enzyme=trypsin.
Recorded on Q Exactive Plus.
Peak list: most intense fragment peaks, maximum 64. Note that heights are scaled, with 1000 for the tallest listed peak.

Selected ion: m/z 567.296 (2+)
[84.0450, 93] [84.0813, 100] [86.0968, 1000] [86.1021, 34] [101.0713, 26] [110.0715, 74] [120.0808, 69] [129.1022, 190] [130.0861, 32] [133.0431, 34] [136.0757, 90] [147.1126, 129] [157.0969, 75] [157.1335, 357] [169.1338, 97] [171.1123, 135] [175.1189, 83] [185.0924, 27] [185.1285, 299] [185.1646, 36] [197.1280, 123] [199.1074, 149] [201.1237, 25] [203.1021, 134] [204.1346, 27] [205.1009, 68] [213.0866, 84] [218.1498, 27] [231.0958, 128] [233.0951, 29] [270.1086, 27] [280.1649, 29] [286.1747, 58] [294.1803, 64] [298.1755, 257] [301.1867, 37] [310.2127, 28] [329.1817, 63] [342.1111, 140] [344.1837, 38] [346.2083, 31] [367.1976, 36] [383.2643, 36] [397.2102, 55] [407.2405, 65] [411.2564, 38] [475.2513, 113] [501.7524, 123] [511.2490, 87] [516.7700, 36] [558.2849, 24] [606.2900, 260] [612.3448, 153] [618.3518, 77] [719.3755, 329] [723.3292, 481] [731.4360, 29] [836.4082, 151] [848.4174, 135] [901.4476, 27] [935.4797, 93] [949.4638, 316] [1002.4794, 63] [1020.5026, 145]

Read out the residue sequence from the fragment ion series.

The precursor at m/z 567.296, charge 2+, has a neutral mass of 1132.577 Da.

Stepping through the y ions from the C-terminus, beginning from water plus a proton (19.018):
y1 147.1126: +128.0948 = K
y2 218.1498: +71.0372 = A
y3 346.2083: +128.0585 = Q
y4 475.2513: +129.0430 = E
y5 606.2900: +131.0387 = M
y6 719.3755: +113.0855 = L/I
y7 848.4174: +129.0419 = E
y8 949.4638: +101.0464 = T
y9 1020.5026: +71.0388 = A
How far from the last y ion to MH+? 113.08 = L/I

b series, N-terminal end first, starting from the mass of a proton (1.007):
b2 185.1285: +184.1212 = a gap, perhaps A + L/I
b3 286.1747: +101.0462 = T

The peptide assignment is IATELMEQAK, for which the calculated mass is 1132.580 Da. The steps do not tell L from I, so the letters chosen there are not shown by the ladders.

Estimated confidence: secure, 99%
Labelled peaks: 147.1126 [y1], 218.1498 [y2], 346.2083 [y3], 475.2513 [y4], 606.2900 [y5], 719.3755 [y6], 848.4174 [y7], 949.4638 [y8], 1020.5026 [y9], 185.1285 [b2], 286.1747 [b3], 129.1022 [y1-H2O], 130.0861 [y1-NH3], 201.1237 [y2-NH3], 329.1817 [y3-NH3], 501.7524 [y9-H2O^2], 397.2102 [b4-H2O], 157.1335 [a2], 203.1021 [internal-TE-CO], 213.0866 [internal-TE-H2O], 231.0958 [internal-TE], 344.1837 [internal-TEL], 84.0450 [Imm-E-H2O], 84.0813 [Imm-K-NH3], 86.0968 [Imm-L/I], 101.0713 [Imm-Q]